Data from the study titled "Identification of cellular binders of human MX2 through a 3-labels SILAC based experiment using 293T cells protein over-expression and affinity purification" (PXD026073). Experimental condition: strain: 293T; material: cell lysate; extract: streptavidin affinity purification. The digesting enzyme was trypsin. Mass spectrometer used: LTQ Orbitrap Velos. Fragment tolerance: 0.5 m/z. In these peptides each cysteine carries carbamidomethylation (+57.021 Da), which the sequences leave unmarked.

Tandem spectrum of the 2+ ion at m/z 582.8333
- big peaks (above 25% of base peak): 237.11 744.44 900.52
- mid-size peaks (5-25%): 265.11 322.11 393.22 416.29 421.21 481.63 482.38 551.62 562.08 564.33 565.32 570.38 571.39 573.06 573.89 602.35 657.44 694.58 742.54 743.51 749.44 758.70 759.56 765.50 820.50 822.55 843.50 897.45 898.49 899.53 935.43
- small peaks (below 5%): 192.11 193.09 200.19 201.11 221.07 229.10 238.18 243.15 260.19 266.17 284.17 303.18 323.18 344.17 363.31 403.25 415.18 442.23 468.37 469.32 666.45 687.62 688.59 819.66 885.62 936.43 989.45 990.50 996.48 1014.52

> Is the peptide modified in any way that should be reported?
Yes. On the peptide: a SILAC label on K10.

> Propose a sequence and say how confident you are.
TYGVSFFLVK[Label:2H(4)]
Confidence: 0.99
Competing matches: none

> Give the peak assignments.
m/z 237.11: a2
m/z 265.11: b2
m/z 322.11: b3
m/z 363.31: y3
m/z 393.22: a4
m/z 403.25: b4-H2O
m/z 421.21: b4
m/z 657.44: y5
m/z 744.44: y6
m/z 843.50: y7
m/z 897.45: b8-H2O
m/z 900.52: y8
m/z 996.48: b9-H2O
m/z 1014.52: b9

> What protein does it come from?
Talin-1 (TLN1, Q9Y490), residues 307 to 316 (not unique: other genes encoding it, 1).